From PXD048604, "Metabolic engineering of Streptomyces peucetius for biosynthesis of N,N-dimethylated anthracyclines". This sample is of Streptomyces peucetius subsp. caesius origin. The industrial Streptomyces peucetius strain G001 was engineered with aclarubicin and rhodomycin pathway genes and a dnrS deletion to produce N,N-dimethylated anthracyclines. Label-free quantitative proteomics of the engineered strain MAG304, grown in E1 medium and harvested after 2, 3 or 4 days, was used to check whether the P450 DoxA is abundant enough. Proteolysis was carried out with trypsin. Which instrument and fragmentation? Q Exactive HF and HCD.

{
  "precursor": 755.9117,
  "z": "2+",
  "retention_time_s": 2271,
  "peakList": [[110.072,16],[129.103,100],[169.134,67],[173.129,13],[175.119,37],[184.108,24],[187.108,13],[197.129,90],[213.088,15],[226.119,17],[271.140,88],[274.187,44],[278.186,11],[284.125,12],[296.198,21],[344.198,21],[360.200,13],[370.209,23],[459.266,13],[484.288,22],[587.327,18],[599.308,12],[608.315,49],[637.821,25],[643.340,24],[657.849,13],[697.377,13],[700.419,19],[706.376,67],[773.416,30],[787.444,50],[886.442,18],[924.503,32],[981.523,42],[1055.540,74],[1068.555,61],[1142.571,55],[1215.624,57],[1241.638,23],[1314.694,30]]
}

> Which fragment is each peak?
{"110.072": "H immonium", "169.134": "a2", "175.119": "y1", "197.129": "b2", "278.186": "b3-H2O", "296.198": "b3", "344.198": "internal PVF", "360.200": "y3", "459.266": "y4", "599.308": "y11-H2O++", "608.315": "y11++", "657.849": "y12++", "697.377": "y13-H2O++", "706.376": "y13++", "787.444": "y7", "924.503": "b9", "981.523": "y9", "1068.555": "y10", "1215.624": "y11", "1314.694": "y12"}

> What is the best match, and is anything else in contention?
VPVFSGHSLQVNAR - 0.99

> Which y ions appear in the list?
y1, y3, y4, y7, y9, y10, y11, y12 and y13.

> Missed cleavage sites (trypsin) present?
The peptide contains none.

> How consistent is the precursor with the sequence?
A theoretical m/z of 755.9099 puts the error at +2.4 ppm.

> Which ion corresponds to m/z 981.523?
The ion at m/z 981.523 is y9, corresponding to the last 9 residues (GHSLQVNAR), charge 1+.